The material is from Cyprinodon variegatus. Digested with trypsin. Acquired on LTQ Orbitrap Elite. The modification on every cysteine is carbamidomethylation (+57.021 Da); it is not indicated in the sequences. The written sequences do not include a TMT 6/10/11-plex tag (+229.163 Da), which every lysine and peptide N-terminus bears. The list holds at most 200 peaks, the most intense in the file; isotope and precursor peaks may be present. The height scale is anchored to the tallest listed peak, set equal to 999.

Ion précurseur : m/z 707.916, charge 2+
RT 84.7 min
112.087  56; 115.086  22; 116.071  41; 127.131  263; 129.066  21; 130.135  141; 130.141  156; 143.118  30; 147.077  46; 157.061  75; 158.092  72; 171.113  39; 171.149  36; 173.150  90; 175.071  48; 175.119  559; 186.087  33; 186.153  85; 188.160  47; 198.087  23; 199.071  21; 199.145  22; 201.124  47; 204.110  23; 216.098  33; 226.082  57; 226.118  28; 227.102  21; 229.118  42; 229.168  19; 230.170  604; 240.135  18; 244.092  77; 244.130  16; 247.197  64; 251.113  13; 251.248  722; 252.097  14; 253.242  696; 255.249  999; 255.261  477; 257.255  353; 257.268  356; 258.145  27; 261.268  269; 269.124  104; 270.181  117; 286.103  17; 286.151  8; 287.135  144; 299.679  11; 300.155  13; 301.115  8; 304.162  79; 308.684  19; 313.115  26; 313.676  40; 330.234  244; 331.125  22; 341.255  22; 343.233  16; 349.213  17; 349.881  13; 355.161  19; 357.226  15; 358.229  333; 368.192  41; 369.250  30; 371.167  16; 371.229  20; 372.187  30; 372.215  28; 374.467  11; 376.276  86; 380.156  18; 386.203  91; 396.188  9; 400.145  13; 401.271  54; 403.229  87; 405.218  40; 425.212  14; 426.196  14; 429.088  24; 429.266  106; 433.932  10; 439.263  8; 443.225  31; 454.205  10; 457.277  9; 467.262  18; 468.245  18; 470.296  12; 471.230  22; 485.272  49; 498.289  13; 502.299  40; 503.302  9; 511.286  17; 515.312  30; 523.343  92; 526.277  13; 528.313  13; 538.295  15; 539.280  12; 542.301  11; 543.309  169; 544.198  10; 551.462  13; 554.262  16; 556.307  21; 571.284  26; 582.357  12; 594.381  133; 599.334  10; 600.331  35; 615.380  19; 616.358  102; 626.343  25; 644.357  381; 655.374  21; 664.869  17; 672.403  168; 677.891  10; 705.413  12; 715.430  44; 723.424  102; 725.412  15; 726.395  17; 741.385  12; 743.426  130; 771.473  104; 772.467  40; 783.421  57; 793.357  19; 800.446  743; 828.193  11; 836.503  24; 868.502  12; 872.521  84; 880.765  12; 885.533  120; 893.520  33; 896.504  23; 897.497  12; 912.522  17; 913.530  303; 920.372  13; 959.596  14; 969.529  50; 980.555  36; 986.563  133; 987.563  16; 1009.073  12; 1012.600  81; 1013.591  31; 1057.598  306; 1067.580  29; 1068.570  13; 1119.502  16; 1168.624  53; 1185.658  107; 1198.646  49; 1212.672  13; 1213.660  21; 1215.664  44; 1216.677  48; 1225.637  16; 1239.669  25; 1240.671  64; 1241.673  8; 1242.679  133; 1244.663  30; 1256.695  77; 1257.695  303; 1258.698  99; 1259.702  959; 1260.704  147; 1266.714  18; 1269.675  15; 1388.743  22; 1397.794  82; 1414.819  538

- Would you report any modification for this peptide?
  Negative.

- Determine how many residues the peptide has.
  Length: 11 residues.

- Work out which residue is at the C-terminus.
  The residue is arginine (R).

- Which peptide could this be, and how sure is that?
  1. QANTVGLVVER (99%)

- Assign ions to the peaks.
  112.087 → imm R-NH3
127.131 → reporter ion
130.135 → reporter ion
130.141 → reporter ion
158.092 → y1-NH3
175.119 → y1
230.170 → cleaved tag
240.135 → TVG-H2O internal
258.145 → TVG internal
270.181 → VGL internal
286.151 → y2-H2O
287.135 → y2-NH3
299.679 → y5-NH3(2+)
304.162 → y2
330.234 → a1
358.229 → b1
369.250 → VGLV internal
371.229 → TVGL internal
372.187 → NTVG internal
386.203 → y3-NH3
401.271 → a2
403.229 → y3
429.266 → b2
485.272 → y4-NH3
502.299 → y4
503.302 → y4+i
515.312 → a3
543.309 → b3
615.380 → y5
616.358 → a4
626.343 → b4-H2O
644.357 → b4
655.374 → y6-NH3
672.403 → y6
715.430 → a5
725.412 → b5-H2O
726.395 → b5-NH3
743.426 → b5
771.473 → y7
783.421 → b6-NH3
800.446 → b6
872.521 → y8
885.533 → a7
896.504 → b7-NH3
913.530 → b7
969.529 → y9-NH3
986.563 → y9
987.563 → y9+i
1012.600 → b8
1057.598 → y10
1414.819 → parent

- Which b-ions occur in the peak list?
  b1, b2, b3, b4, b5, b6, b7 and b8.

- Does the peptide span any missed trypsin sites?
  Zero missed sites.